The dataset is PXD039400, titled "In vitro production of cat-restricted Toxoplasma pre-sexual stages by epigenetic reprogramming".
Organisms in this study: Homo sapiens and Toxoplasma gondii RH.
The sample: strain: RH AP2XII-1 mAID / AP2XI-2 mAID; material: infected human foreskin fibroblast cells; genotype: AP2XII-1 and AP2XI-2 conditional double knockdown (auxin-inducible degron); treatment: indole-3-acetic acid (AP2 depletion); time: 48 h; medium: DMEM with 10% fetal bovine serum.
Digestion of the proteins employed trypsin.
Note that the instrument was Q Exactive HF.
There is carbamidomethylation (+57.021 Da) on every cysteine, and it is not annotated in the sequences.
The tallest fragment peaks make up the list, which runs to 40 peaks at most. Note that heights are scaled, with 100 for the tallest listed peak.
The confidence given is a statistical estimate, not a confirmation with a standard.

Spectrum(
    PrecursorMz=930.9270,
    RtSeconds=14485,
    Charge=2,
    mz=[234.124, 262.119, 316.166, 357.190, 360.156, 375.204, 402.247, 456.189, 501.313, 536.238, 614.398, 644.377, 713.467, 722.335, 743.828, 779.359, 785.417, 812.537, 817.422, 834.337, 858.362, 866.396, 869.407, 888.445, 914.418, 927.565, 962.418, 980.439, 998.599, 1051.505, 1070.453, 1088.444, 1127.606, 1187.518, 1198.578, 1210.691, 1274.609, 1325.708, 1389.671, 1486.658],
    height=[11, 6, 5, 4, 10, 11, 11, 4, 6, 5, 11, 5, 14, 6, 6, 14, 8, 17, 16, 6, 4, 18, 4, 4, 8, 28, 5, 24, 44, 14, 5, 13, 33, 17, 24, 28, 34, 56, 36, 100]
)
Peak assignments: y4 = 536.238, y6 = 722.335, y7 = 779.359, y8 = 866.396, y9 = 980.439, y13 = 1486.658, y13(2+) = 743.828, b2 = 262.119, b3 = 375.204, y9-H2O = 962.418, b3-H2O = 357.190, a2 = 234.124, internal PDF = 360.156
Peptide call: NFLPDFFNSGSVEEMK
Match confidence: high, 90%
PTMs: none | Calculated monoisotopic mass: 1859.8400 Da | Error: -0.3 ppm | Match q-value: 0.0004 | From protein: MA3 domain protein (BN1205_033930, B6KN78) | Position in protein: 234-249 | Species: Toxoplasma gondii | Precursor neutral mass: 1859.839 Da | Order not shown by the fragments: N1-F2, P4-F7, S11-V12, E13-K16